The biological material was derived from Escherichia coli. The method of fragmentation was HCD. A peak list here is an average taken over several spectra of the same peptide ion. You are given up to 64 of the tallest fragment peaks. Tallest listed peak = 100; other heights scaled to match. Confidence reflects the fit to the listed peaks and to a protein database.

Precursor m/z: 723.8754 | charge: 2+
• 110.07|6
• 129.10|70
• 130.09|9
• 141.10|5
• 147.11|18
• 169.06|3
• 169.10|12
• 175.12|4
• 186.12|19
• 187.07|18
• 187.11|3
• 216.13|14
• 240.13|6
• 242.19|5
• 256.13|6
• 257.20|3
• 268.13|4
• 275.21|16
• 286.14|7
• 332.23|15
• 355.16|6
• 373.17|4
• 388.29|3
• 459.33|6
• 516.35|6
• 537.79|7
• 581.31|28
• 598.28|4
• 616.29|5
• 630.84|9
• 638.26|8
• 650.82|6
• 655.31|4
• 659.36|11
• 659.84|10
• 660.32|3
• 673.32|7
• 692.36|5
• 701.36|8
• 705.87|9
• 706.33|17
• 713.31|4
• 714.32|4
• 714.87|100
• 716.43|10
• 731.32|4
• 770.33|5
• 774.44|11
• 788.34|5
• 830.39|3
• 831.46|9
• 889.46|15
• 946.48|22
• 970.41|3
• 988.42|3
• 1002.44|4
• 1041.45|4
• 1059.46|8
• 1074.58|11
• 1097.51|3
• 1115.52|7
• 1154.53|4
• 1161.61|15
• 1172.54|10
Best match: EGVSKDDAE[+57.0215]ALKK
ID confidence: highly likely, 85%
Next best: EGVSK[+57.0215]DDAEALKK (less likely, 5%)
Theoretical neutral mass: 1445.7362 Da | Protein's organism: Escherichia coli
Explained peaks under the best match:
mz,ion
714.87,precursor-H2O²⁺
129.10,y1-H2O
581.31,y10²⁺
946.48,y8
147.11,y1
187.07,b2
275.21,y2
1161.61,y10
216.13,int SK
169.10,int VS-H2O
1074.58,y9
659.36,y12²⁺
716.43,y6
1172.54,b11
831.46,y7
630.84,y11²⁺
130.09,y1-NH3
1059.46,b10
286.14,b3
537.79,y9²⁺
355.16,b4-H2O
459.33,y4
650.82,b12²⁺
242.19,int LK
616.29,b6
598.28,b6-H2O
268.13,b3-H2O
731.32,b7
713.31,b7-H2O
1041.45,b10-H2O
1154.53,b11-H2O
373.17,b4
388.29,y3
169.06,b2-H2O
988.42,b9
187.11,int VS
970.41,b9-H2O
257.20,y2-H2O